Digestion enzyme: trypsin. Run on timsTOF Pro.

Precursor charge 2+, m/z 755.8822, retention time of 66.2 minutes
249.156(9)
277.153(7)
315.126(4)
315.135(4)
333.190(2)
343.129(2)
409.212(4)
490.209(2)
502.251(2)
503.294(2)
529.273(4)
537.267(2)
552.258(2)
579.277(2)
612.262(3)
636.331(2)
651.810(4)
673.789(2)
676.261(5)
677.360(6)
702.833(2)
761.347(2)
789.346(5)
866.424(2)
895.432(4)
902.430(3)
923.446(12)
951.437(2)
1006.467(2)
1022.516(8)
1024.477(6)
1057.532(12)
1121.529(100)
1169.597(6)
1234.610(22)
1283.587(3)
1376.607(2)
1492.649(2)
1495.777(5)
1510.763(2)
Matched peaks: 333.190 y2+ +WK, 503.294 y4+ +GI, 677.360 y6+ +SS, 895.432 y8+ +M[Oxidation]A, 1024.477 y9+ +E, 1121.529 y10+ +P, 1234.610 y11+ +I, 277.153 b2+ +YI, 1006.467 y9-H2O+, 1057.532 y10-CH4SO+, 552.258 y10-H2O++, 249.156 a2+, 1510.763 prec+
Peptide: YIIPEM[Oxidation]ASSGIWK (prob. 99%)
Precursor error: -2.6 ppm
Matched intensity: 65%
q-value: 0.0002
Protein: Complement C3-like (LOC109052108, A0A9Q9YH83)
Location: 193-205
Precursor neutral mass: 1509.750 Da